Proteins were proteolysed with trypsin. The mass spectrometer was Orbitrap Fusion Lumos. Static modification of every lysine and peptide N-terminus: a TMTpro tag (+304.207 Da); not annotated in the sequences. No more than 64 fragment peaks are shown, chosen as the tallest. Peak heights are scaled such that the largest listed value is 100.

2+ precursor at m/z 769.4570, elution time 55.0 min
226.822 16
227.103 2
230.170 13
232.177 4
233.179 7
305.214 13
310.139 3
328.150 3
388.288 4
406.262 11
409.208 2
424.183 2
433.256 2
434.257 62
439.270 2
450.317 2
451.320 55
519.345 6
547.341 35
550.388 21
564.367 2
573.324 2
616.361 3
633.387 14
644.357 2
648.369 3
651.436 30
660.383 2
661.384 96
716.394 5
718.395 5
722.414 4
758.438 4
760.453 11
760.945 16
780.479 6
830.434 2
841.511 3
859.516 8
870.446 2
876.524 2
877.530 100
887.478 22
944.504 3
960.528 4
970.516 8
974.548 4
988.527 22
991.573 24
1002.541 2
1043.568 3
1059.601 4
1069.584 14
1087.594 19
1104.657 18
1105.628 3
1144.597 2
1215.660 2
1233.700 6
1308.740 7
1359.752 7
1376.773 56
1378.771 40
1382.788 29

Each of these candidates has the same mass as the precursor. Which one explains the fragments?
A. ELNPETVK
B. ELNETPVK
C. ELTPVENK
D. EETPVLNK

Choose A, ELNPETVK. Totals of matched b and y ions: 15 for A, 11 for B, 6 for C and 4 for D.

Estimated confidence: 0.99
Annotated peaks: 451.320 (y1), 550.388 (y2), 651.436 (y3), 780.479 (y4), 877.530 (y5), 439.270 (y5++), 991.573 (y6), 1104.657 (y7), 434.257 (b1), 547.341 (b2), 661.384 (b3), 758.438 (b4), 887.478 (b5), 988.527 (b6), 1087.594 (b7), 859.516 (y5-H2O), 974.548 (y6-NH3), 644.357 (b3-NH3), 870.446 (b5-NH3), 970.516 (b6-H2O), 1069.584 (b7-H2O), 406.262 (a1), 519.345 (a2), 633.387 (a3), 960.528 (a6), 1059.601 (a7), 760.453 (precursor-H2O++), 760.945 (precursor-NH3++), 227.103 (internal PE), 310.139 (internal PET-H2O), 328.150 (internal PET), 305.214 (cleaved tag)